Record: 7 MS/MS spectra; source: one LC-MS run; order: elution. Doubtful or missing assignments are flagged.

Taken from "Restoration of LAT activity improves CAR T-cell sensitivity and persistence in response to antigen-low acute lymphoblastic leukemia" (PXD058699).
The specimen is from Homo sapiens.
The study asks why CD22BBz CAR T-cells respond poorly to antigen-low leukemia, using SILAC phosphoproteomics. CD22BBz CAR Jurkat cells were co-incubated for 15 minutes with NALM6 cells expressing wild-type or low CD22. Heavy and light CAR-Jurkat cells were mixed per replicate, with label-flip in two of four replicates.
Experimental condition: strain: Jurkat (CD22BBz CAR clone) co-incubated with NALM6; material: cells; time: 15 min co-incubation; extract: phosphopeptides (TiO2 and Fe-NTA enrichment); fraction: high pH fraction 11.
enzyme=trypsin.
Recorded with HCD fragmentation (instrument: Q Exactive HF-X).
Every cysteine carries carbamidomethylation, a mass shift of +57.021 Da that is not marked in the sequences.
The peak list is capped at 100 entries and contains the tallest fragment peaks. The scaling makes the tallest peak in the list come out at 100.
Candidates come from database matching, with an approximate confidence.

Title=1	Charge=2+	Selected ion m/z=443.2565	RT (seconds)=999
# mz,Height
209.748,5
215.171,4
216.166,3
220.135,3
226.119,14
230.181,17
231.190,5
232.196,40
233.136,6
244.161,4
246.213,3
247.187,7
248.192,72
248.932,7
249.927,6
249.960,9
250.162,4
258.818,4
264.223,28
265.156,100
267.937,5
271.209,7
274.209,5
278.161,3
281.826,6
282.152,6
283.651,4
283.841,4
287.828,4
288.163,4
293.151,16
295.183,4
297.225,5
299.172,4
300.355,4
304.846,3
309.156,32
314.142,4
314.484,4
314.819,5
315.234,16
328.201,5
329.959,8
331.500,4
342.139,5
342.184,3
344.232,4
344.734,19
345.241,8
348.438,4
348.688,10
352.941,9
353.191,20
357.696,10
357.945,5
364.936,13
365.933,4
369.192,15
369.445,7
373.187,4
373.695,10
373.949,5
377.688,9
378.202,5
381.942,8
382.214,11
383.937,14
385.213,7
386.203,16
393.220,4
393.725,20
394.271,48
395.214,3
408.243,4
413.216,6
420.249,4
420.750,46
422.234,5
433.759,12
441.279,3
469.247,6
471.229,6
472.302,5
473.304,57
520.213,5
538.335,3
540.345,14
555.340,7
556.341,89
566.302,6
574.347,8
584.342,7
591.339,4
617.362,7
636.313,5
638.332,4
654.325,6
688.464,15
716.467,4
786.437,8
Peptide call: VK(+4)T(ph)PQPK(+4)
Probability: 95%
Peak labels:
| m/z | ion |
|---|---|
| 215.171 | b2-NH3+ |
| 230.181 | y2-H2O+ |
| 232.196 | b2+ |
| 248.192 | y2+ |
| 315.234 | b3-H3PO4+ |
| 344.734 | y6-H3PO4++ |
| 385.213 | a3+ |
| 393.725 | y6++ |
| 394.271 | prec-H3PO4++ |
| 413.216 | b3+ |
| 473.304 | y4+ |
| 540.345 | b5-H3PO4+ |
| 556.341 | y5-H3PO4+ |
| 636.313 | y5-H2O+ |
| 638.332 | b5+ |
| 654.325 | y5+ |
| 688.464 | y6-H3PO4+ |
| 786.437 | y6+ |

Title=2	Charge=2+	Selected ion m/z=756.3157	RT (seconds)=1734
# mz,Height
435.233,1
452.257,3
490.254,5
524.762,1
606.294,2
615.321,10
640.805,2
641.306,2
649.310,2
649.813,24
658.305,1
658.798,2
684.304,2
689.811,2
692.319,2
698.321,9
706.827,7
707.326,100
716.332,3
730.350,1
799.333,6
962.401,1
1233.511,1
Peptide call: DSYS(ph)SR(+6)DYPSSR(+6)
Probability: 90%
Alternative assignments: DSYSS(ph)R(+6)DYPSSR(+6), 5%
Peak labels for the first candidate:
| m/z | ion |
|---|---|
| 435.233 | y4-NH3+ |
| 452.257 | y4+ |
| 490.254 | y8++ |
| 524.762 | y9-H3PO4++ |
| 606.294 | y10-H3PO4++ |
| 615.321 | y5+ |
| 649.813 | y11-H3PO4++ |
| 684.304 | b6-H3PO4+ |
| 707.326 | prec-H3PO4++ |
| 730.350 | y6+ |
| 799.333 | b7-H3PO4+ |
| 962.401 | b8-H3PO4+ |
| 1233.511 | b11-H3PO4+ |

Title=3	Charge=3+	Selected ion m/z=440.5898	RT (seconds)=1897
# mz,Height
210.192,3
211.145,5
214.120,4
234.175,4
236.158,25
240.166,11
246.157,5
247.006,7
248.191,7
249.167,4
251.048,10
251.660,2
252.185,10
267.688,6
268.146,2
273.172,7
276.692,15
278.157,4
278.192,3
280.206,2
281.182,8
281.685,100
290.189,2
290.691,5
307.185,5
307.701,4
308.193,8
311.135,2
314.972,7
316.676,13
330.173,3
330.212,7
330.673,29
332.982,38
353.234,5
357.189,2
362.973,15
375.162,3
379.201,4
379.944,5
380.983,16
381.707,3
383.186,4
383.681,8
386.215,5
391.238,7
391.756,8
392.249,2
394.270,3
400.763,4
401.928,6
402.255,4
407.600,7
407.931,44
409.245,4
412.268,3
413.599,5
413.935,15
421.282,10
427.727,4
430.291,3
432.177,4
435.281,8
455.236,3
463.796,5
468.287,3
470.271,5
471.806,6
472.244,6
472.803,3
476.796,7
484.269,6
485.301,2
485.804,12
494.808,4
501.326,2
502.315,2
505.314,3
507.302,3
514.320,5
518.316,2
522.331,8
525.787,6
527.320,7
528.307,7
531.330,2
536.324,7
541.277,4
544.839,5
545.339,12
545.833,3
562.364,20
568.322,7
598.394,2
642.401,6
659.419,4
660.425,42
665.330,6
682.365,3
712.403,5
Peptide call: R(+6)GPR(+6)T(ph)PPITTK(+4)
Probability: 99%
Peak labels:
| m/z | ion |
|---|---|
| 211.145 | internal PI |
| 234.175 | y2-H2O+ |
| 240.166 | b4++ |
| 252.185 | y2+ |
| 281.685 | b5-H3PO4++ |
| 330.212 | b6-H3PO4++ |
| 330.673 | b5++ |
| 353.234 | y3+ |
| 379.201 | b6++ |
| 407.931 | prec-H3PO4+++ |
| 409.245 | internal PPIT |
| 427.727 | b7++ |
| 435.281 | b8-H3PO4++ |
| 484.269 | b8++ |
| 485.804 | b9-H3PO4++ |
| 525.787 | b9-H2O++ |
| 536.324 | b10-H3PO4++ |
| 562.364 | b5-H3PO4+ |
| 659.419 | b6-H3PO4+ |
| 660.425 | y6+ |

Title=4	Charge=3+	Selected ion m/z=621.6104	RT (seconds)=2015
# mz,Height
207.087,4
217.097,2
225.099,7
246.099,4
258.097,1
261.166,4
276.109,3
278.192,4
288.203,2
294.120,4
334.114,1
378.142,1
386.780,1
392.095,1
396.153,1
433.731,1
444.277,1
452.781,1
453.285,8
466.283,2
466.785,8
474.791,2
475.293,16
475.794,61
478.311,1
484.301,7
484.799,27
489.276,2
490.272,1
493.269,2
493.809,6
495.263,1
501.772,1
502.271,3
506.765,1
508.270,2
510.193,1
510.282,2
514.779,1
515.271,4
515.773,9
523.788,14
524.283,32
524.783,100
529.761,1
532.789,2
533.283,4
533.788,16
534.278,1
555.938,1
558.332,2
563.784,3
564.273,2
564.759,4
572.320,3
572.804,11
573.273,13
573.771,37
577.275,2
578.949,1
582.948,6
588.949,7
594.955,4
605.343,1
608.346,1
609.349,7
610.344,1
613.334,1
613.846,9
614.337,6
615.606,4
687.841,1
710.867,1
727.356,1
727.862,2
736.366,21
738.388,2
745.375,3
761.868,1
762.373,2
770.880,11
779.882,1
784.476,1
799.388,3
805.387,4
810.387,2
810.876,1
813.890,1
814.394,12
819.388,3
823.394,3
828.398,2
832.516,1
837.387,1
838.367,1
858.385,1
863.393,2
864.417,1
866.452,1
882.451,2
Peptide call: HSS(ph)PTEER(+6)DEPAYPR(+6)
Probability: 95%
Peak labels:
| m/z | ion |
|---|---|
| 207.087 | b2-H2O+ |
| 225.099 | b2+ |
| 261.166 | y2-NH3+ |
| 278.192 | y2+ |
| 294.120 | b3-H3PO4+ |
| 392.095 | b3+ |
| 495.263 | y4-NH3+ |
| 508.270 | y8++ |
| 563.784 | y9-H2O++ |
| 564.273 | y9-NH3++ |
| 572.804 | y9++ |
| 588.949 | prec-H3PO4+++ |
| 609.349 | y5+ |
| 615.606 | prec-H2O+++ |
| 687.841 | y11++ |
| 727.356 | y12-H2O++ |
| 727.862 | y12-NH3++ |
| 736.366 | y12++ |
| 738.388 | y6+ |
| 770.880 | y13-H3PO4++ |
| 814.394 | y14-H3PO4++ |
| 863.393 | y14++ |

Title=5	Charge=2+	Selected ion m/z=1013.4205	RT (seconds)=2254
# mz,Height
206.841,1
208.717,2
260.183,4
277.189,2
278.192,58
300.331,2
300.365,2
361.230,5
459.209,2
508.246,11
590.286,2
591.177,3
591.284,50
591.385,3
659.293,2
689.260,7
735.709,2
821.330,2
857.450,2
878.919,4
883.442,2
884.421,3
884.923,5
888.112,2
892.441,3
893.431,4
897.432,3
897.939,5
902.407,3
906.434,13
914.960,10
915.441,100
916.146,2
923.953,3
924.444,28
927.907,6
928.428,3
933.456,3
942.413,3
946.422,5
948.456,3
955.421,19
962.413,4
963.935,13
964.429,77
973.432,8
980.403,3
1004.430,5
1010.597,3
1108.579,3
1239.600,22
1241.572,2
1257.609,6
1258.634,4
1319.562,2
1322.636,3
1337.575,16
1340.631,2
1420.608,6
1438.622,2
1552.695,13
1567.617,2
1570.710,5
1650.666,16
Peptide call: TER(+6)DT(ph)PGHGSGWAET(ph)PR(+6)
Probability: 90%
Peak labels:
| m/z | ion |
|---|---|
| 260.183 | y2-H2O+ |
| 278.192 | y2+ |
| 361.230 | y3-H3PO4+ |
| 459.209 | y3+ |
| 508.246 | b4+ |
| 591.284 | b5-H3PO4+ |
| 659.293 | y5+ |
| 689.260 | b5+ |
| 948.456 | y9-H3PO4+ |
| 964.429 | prec-H3PO4++ |
| 980.403 | b8+ |
| 1004.430 | prec-H2O++ |
| 1239.600 | y12-H3PO4+ |
| 1319.562 | y12-H2O+ |
| 1337.575 | y12+ |
| 1340.631 | b13-H3PO4+ |
| 1420.608 | y13-H3PO4+ |
| 1567.617 | b14+ |
| 1650.666 | b15-H3PO4+ |

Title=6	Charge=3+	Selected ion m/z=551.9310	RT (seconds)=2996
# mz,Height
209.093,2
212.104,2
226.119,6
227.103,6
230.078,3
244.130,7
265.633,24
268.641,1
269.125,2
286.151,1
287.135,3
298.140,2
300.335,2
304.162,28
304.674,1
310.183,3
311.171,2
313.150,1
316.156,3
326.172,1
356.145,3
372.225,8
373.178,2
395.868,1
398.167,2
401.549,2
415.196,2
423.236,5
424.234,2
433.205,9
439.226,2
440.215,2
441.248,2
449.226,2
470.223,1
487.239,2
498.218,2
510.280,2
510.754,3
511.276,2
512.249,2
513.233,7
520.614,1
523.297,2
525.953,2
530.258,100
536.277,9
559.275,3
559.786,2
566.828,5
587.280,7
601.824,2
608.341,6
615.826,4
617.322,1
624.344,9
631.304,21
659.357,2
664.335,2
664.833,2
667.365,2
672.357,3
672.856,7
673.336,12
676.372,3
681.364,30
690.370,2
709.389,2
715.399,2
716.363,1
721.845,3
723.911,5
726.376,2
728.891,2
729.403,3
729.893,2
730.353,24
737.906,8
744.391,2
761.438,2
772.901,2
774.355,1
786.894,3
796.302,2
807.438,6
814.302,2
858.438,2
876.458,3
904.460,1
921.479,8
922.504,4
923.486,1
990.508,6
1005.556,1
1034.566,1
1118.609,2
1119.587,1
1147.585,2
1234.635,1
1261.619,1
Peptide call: not identified

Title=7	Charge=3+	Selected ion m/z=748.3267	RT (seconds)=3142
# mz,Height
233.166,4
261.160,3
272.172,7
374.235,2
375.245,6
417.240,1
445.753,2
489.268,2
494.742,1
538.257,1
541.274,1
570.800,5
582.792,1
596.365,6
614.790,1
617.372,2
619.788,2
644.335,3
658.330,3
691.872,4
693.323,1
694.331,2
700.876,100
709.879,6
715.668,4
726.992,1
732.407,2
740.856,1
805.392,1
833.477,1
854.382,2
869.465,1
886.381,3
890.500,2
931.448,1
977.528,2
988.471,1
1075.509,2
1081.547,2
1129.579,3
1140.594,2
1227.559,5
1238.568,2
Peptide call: K(+4)TAS(ph)PEDSDM(ox)PDHDLEPPR(+6)
Probability: 75%
Alternative assignments: K(+4)T(ph)ASPEDSDM(ox)PDHDLEPPR(+6), 10%
Peak labels for the first candidate:
| m/z | ion |
|---|---|
| 374.235 | b4-H3PO4+ |
| 375.245 | y3+ |
| 541.274 | y9++ |
| 582.792 | y10-CH4SO++ |
| 614.790 | y10++ |
| 617.372 | y5+ |
| 715.668 | prec-H3PO4+++ |
| 726.992 | prec-CH4SO+++ |
| 732.407 | y6+ |
| 854.382 | y15-CH4SO++ |
| 869.465 | y7+ |
| 886.381 | y15++ |
| 1081.547 | y9+ |